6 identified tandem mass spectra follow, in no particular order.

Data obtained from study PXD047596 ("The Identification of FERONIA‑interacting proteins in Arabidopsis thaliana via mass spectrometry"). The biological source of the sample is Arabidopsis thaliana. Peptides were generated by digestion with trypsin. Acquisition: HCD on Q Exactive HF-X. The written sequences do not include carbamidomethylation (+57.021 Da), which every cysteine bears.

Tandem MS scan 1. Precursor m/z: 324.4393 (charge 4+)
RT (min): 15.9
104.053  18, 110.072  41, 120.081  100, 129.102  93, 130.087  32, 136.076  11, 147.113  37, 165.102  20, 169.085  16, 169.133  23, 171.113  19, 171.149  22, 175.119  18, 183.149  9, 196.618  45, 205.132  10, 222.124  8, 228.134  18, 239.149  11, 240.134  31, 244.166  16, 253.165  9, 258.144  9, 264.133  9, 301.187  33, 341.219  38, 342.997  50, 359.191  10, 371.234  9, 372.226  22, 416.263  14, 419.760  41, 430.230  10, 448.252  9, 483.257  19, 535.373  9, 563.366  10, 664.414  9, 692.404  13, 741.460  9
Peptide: SKVDAPVEKPPK
Confidence in the match: fairly high
Assignments: y1-H2O (129.102) | y3 (341.219) | y1 (147.113) | y1-NH3 (130.087) | b5-H2O (483.257) | y3++ (171.113) | y2 (244.166) | b4 (430.230)

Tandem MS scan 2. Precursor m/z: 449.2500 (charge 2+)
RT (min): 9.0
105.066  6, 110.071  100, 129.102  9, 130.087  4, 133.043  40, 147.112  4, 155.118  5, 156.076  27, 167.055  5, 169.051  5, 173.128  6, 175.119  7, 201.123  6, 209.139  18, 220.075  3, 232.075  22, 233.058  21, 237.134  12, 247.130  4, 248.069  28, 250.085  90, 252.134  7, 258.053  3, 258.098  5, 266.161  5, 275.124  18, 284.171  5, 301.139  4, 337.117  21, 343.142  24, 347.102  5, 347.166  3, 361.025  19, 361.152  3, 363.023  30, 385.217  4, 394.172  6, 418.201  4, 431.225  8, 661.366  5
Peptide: HVLYTHK
Confidence in the match: high
Assignments: imm(H) (110.071) | a2 (209.139) | b2 (237.134) | y1-H2O (129.102) | y5 (661.366) | y2-H2O (266.161) | y2 (284.171) | y1-NH3 (130.087) | y1 (147.112) | y3 (385.217)

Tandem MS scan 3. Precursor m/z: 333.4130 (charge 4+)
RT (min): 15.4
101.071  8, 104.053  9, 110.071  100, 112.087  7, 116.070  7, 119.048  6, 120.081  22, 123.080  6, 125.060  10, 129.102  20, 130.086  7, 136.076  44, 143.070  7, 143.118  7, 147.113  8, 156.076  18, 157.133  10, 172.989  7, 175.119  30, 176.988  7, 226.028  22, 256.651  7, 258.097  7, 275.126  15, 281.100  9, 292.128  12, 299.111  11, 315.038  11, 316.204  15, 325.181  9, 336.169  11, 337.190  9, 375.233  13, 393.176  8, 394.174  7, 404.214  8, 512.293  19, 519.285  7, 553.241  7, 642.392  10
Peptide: YQTMTGHHVTR
Confidence in the match: high
Assignments: imm(H) (110.071) | imm(Y) (136.076) | y1 (175.119) | y4 (512.293) | int(HH) (275.126) | y3 (375.233) | b2 (292.128) | imm(M) (104.053) | y5++ (325.181) | b3 (393.176) | y7++ (404.214) | imm(Q) (101.071) | imm(R-NH3) (112.087) | y4++ (256.651)

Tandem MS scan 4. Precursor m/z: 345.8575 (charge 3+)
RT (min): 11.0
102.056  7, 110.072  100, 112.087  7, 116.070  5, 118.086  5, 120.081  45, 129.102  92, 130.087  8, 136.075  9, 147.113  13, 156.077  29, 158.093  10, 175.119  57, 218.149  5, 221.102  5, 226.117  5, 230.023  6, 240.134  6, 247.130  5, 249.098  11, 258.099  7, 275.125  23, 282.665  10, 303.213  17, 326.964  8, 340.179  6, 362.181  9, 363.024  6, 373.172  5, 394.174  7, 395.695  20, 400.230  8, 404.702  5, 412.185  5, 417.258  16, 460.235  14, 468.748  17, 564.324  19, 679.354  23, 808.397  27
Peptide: VKEDFNKR
Confidence in the match: high
Assignments: y1 (175.119) | imm(F) (120.081) | y6 (808.397) | y5 (679.354) | y6-H2O++ (395.695) | y4 (564.324) | y2 (303.213) | y7++ (468.748) | y3 (417.258) | y7-NH3++ (460.235) | y4++ (282.665) | y1-NH3 (158.093) | y3-NH3 (400.230) | imm(E) (102.056) | imm(R-NH3) (112.087) | y5++ (340.179) | y6++ (404.702) | int(KED) (373.172)

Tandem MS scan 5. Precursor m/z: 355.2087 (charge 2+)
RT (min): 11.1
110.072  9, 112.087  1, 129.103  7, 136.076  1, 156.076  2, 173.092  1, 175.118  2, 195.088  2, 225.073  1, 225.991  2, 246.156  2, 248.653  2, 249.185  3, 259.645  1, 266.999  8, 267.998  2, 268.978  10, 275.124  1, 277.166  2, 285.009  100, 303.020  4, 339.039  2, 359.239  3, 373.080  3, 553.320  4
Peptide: GVGHLAR
Confidence in the match: high
Assignments: imm(H) (110.072) | a2 (129.103) | y5 (553.320) | y3 (359.239) | y4++ (248.653) | y1 (175.118) | y5++ (277.166) | y2 (246.156) | imm(R-NH3) (112.087)

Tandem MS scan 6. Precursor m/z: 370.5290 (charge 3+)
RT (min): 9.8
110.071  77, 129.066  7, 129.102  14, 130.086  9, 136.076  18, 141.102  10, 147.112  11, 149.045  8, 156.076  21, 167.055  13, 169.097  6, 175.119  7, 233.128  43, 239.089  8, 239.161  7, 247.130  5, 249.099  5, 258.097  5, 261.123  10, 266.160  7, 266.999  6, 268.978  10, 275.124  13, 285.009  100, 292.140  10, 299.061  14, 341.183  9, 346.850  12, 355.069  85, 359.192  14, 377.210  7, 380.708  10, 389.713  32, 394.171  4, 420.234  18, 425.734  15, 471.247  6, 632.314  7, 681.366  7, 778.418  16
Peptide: APYPGHKPDK
Confidence in the match: high
Assignments: imm(H) (110.071) | y7++ (389.713) | int(PGHK) (420.234) | imm(Y) (136.076) | y7 (778.418) | y1-H2O (129.102) | y3 (359.192) | y9+++ (346.850) | y1 (147.112) | a2 (141.102) | y7-H2O++ (380.708) | int(PGH) (292.140) | y1-NH3 (130.086) | y6++ (341.183) | y6 (681.366) | int(PGHKPD) (632.314) | y8++ (471.247) | b2 (169.097)